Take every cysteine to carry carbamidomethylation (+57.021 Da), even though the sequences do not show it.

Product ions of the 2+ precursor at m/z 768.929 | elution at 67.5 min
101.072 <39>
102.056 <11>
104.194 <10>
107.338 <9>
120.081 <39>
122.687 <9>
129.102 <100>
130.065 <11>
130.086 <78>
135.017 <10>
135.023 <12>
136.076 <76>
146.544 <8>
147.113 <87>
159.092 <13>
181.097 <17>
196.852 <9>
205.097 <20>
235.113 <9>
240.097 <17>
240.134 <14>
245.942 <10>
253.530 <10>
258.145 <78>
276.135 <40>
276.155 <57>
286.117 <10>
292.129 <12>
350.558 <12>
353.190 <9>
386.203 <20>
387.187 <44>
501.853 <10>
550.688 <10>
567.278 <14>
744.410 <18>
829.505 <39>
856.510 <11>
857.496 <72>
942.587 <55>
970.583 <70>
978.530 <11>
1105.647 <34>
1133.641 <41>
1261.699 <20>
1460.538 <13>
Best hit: FGAVNRVIIYQEK
Estimated confidence: very strong, 99%
Also possible: none found
Modifications: none
Elemental formula: C71H113N19O19
Monoisotopic mass: 1535.8460 Da
Matched intensity: 81%
Bonds covered: 8 of 12
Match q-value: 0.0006
Protein match: Poly(U)-binding-splicing factor PUF60 (Puf60, Q3UEB3)
Organism: Mus musculus
Observed mass: 1535.843 Da
Peak assignments: y1 (147.113), y2 (276.155), y4 (567.278), b2 (205.097), b3 (276.135), b7 (744.410), b8 (857.496), b9 (970.583), b10 (1133.641), b11 (1261.699), y1-18 (129.102), y1-17 (130.086), y2-18 (258.145), y3-18 (386.203), y3-17 (387.187), a8 (829.505), a9 (942.587), a10 (1105.647), internal-YQ (292.129), imm. Q (101.072), imm. E (102.056), imm. F (120.081), imm. Y (136.076)

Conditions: The origin of the sample is Mus musculus. Sample details: fraction: SAX fraction pH 11. The digestion used trypsin. For these spectra the fragmentation method was HCD.